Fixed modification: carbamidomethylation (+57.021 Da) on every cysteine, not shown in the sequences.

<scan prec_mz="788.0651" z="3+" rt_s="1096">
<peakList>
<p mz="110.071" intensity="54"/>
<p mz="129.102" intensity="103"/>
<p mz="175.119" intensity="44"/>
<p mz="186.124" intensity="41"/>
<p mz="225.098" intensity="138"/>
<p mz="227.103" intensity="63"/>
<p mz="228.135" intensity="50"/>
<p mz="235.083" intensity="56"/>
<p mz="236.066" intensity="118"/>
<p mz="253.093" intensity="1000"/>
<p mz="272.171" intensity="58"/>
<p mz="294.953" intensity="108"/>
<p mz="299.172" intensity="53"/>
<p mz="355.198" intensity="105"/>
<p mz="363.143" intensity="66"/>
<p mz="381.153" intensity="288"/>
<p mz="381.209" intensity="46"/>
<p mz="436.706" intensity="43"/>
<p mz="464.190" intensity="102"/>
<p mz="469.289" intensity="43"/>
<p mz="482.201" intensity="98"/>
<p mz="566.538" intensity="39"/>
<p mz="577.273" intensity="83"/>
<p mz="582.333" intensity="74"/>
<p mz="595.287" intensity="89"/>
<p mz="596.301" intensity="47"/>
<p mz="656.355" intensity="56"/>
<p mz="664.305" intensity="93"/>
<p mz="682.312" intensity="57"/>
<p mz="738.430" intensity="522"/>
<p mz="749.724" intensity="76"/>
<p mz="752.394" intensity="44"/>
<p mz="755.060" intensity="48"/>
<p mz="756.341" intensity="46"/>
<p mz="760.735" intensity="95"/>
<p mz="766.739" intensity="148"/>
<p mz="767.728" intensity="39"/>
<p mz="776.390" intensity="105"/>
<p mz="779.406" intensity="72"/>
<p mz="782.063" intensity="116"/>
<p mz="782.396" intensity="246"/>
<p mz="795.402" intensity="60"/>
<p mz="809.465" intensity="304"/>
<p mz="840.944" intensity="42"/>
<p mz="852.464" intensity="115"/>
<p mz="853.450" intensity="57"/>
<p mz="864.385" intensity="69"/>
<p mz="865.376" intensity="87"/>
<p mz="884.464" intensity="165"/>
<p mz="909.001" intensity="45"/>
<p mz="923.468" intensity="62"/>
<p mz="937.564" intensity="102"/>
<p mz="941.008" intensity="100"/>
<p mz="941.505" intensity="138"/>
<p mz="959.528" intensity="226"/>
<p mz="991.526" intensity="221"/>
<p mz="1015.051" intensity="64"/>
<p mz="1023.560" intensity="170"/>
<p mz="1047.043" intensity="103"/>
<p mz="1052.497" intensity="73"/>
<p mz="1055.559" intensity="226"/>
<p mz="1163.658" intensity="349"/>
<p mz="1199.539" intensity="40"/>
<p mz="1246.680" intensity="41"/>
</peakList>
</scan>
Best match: DHQTLSIQEM[Oxidation]PEKAPAGQLPR
Posterior probability: 99%
Modifications: oxidation on M10; Chemical formula: C100H164N30O34S; Calculated monoisotopic mass: 2361.1747 Da; Explained intensity: 81%; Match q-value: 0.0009; From protein: Maternal DNA replication licensing factor mcm3 (mmcm3, P49739); Protein positions: 195-215; Protein's organism: Xenopus laevis; Neutral mass: 2361.173 Da; Order taken from the database: P11-E12, P15-L19
Annotation: imm H = 110.071, y1+ = 175.119, a2+ = 225.098, internal PE = 227.103, b2-H2O+ = 235.083, b2+ = 253.093, y2+ = 272.171, internal GQL = 299.172, internal PEK = 355.198, b3-H2O+ = 363.143, b3+ = 381.153, b4-H2O+ = 464.190, y9++ = 469.289, b4+ = 482.201, b5-H2O+ = 577.273, y11++ = 582.333, b5+ = 595.287, b6-H2O+ = 664.305, b6+ = 682.312, y7+ = 738.430, y20+++ = 749.724, p-CH4SO+++ = 766.739, p-H2O+++ = 782.063, p-NH3+++ = 782.396, b7+ = 795.402, y8+ = 809.465, y15++ = 840.944, y16-CH4SO++ = 852.464, y16++ = 884.464, y17-CH4SO++ = 909.001, b8+ = 923.468, y9+ = 937.564, y17++ = 941.008, y17++ isotope = 941.505, y18-CH4SO++ = 959.528, y18++ = 991.526, y19-CH4SO++ = 1023.560, y19-NH3++ = 1047.043, b9+ = 1052.497, y19++ = 1055.559, y11+ = 1163.658, b10+ = 1199.539

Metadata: This one is from Xenopus laevis. Experimental condition: material: egg extract replicating chromatin; fraction: band 06. The sample was digested using trypsin. Acquisition instrument: Orbitrap Fusion Lumos.